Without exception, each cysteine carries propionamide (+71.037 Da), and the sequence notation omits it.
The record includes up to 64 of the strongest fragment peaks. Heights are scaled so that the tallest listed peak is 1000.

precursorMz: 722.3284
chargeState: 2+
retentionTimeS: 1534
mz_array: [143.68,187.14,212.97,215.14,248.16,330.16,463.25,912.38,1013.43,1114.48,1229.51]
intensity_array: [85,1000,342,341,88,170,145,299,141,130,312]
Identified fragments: y2 = 248.16, y4 = 463.25, y8 = 912.38, y9 = 1013.43, y10 = 1114.48, y11 = 1229.51, b2 = 215.14, b3 = 330.16, a2 = 187.14
Rank 1: TLDTTGCMSSQTK (99%)
Mods: only the fixed ones
Molecular formula: C56H98N16O24S2
Calculated monoisotopic mass: 1442.6381 Da
Matched intensity: 86%
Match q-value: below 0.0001
Neutral mass: 1442.642 Da

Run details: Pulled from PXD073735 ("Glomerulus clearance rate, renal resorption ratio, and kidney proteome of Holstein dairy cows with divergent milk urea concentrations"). Species sampled: Bos taurus. Conditions of this sample: strain: German Holstein; material: kidney cortex and medulla; medium: total mixed ration, 15% crude protein. The protease here was trypsin. Spectra were acquired on Q Exactive HF.